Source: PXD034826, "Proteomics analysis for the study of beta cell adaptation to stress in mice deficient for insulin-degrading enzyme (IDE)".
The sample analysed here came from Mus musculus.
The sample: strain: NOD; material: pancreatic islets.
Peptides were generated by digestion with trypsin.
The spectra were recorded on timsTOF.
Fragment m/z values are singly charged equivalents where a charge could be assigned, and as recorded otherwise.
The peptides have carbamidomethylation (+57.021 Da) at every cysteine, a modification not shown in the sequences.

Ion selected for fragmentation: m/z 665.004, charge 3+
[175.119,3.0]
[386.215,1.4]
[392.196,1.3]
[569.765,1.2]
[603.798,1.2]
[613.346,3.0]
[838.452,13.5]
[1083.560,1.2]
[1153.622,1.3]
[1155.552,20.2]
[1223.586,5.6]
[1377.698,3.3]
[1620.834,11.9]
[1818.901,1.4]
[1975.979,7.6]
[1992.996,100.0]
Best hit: KEDSRPGNRDPQPAAQAR, 90%
Modified residues: none; Molecular formula: C80H133N31O29; Intensity explained: 90%; Cleavages seen: 5 of 17; Organism: Mus musculus; Order not fixed by the main ion series: K1-D3, S4-R5, P6-D10, P11-Q12, P13-A17
Peak assignments:
y_1 175.119
b_10-NH3²⁺ 569.765
y_11-NH3²⁺ 603.798
y_6 613.346
y_8 838.452
b_10 1155.552
y_13 1377.698
y_15 1620.834
b_17 1818.901
prec 1992.996